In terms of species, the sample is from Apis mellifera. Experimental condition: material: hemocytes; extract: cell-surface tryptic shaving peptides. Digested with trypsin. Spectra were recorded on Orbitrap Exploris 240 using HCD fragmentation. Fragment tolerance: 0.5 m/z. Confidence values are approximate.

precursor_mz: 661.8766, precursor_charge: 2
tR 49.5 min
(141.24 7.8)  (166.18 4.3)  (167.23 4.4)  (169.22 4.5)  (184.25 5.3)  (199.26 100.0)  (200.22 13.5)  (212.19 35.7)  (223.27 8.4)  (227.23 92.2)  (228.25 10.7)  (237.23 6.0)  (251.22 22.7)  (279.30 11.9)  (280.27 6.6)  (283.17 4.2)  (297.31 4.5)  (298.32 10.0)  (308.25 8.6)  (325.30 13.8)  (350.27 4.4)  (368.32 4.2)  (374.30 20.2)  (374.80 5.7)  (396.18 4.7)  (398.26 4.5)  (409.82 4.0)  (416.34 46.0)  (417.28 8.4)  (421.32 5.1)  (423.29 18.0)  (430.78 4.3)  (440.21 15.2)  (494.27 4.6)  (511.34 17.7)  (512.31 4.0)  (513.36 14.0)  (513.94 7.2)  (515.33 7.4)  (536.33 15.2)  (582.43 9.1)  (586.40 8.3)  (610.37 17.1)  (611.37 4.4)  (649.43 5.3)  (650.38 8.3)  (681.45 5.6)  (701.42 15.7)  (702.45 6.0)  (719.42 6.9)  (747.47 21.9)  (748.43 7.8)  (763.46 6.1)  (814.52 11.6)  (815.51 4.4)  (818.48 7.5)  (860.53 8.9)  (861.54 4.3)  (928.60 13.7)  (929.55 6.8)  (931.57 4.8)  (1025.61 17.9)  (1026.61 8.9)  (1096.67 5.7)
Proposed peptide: LLAPNIDAVHLF, probability 99%
Elemental formula: C63H99N15O16
Calculated monoisotopic mass: 1321.7394 Da
Precursor mass error: -0.6 ppm
Intensity explained: 49%
Species: Apis mellifera
Explained peaks: a2 (199.26), b2 (227.23), y3 (416.34), y9 (1025.61), y6 (701.42), y9^2 (513.36), y8 (928.60), y2 (279.30), y7 (814.52), b3 (298.32), y3 iso1 (417.28), y5 (586.40), y4 (515.33), b7-H2O (719.42), y8 iso1 (929.55), y6 iso1 (702.45), y10 (1096.67), y3-H2O (398.26), y7 iso1 (815.51), y1 (166.18)